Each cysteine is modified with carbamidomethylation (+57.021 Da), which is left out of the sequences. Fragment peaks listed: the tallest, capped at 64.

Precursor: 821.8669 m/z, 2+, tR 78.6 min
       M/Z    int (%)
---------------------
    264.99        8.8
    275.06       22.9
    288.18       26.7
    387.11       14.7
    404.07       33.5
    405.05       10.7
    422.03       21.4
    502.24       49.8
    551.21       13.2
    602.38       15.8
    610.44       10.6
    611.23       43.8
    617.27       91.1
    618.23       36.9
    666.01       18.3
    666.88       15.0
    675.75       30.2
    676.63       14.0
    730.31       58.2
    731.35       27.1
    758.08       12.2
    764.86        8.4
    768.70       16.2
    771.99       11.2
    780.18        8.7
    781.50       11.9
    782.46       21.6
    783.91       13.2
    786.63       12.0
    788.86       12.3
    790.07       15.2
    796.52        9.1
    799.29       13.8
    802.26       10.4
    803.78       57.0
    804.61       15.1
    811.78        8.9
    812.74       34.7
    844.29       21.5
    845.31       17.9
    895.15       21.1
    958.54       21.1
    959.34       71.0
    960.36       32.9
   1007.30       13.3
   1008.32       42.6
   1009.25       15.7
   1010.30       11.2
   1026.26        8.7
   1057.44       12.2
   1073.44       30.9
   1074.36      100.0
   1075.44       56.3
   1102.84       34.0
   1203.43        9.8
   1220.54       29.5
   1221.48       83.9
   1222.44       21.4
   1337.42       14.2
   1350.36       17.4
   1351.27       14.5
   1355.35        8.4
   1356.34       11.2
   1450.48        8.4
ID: EYEFDN[Deamidated]NIDDVIR
Match confidence: 75%
Alternative assignments: EYEFDNN[Deamidated]IDDVIR 25%
Too few site-determining ions to place the modification firmly.
Neutral mass: 1641.719 Da
Assignments (top candidate):
a(2): 264.99
b(2)-H2O: 275.06
y(2): 288.18
y(3): 387.11
b(3)-H2O: 404.07
b(3)-H2O isotope: 405.05
b(3): 422.03
y(4): 502.24
b(4)-H2O: 551.21
y(10)-H2O(2+): 602.38
y(10)(2+): 611.23
y(5): 617.27
y(5) isotope: 618.23
y(11)(2+): 675.75
y(6): 730.31
y(6) isotope: 731.35
b(6): 799.29
precursor-H2O(2+): 812.74
y(7): 844.29
b(7)-H2O: 895.15
y(8): 959.34
y(8) isotope: 960.36
b(8)-H2O: 1008.32
b(8): 1026.26
y(9): 1074.36
y(9) isotope: 1075.44
y(10)-H2O: 1203.43
y(10): 1221.48
y(10) isotope: 1222.44
b(11)-H2O: 1337.42
b(11): 1355.35
b(12)-H2O: 1450.48

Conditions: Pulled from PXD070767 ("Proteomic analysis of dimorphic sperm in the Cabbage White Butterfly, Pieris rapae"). The sample analysed here came from Pieris rapae rapae. Conditions of this sample: health: wild-caught adult male. The sample was digested using trypsin. MS instrument: Orbitrap Fusion Lumos | fragmentation: CID. Fragment m/z values are accurate only to about 0.5.